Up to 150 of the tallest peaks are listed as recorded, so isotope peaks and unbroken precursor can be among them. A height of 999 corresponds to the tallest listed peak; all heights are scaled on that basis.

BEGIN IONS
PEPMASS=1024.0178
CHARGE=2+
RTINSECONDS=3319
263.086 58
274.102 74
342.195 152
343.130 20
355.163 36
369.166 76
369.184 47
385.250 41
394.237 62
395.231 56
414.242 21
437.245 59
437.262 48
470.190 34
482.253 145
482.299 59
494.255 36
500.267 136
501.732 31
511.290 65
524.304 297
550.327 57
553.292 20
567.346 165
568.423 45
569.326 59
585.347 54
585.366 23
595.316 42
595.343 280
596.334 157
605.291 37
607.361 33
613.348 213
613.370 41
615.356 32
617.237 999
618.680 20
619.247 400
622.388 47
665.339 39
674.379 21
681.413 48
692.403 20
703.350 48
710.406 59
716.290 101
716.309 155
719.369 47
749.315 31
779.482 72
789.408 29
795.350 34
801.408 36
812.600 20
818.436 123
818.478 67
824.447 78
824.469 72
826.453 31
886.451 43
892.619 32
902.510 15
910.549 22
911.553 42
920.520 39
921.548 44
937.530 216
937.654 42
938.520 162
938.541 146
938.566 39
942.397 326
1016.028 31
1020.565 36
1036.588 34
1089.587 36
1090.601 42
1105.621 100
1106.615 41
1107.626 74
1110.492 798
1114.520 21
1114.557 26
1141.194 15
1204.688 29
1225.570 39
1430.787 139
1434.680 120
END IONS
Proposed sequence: DLLASLPNIPAPEVPAGEDE
Match confidence: 0.90
Mods: none
Calculated mass: 2046.0157 Da
Share of listed intensity explained: 52%
Bonds covered: 10 of 19
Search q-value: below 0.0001
Protein match: Serine--tRNA ligase (serS, B8GX53)
Observed mass: 2046.021 Da
Peptide ends: one end was not made by the enzyme
Order not shown by the fragments: D1-L3, A4-S5, P10-A11, P12-E13, P15-E18, D19-E20
Matched peaks: 617.237 -> y6; 1110.492 -> y11; 942.397 -> y9; 595.343 -> b6-18; 937.530 -> b9; 613.348 -> b6; 716.309 -> y7; 342.195 -> b3; 938.541 -> b9 M+1; 482.253 -> b5-18; 1430.787 -> b14; 500.267 -> b5; 1434.680 -> y14; 1105.621 -> b11; 824.447 -> b8; 710.406 -> b7; 263.086 -> y2; 395.231 -> b4-18; 1106.615 -> b11 M+1; 494.255 -> internal-PAPEV; 692.403 -> b7-18

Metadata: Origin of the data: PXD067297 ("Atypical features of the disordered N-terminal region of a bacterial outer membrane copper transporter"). Sample: Caulobacter vibrioides NA1000. Recorded for this sample: strain: NA1000; medium: PYE. The protease used was trypsin. Which instrument? timsTOF Pro.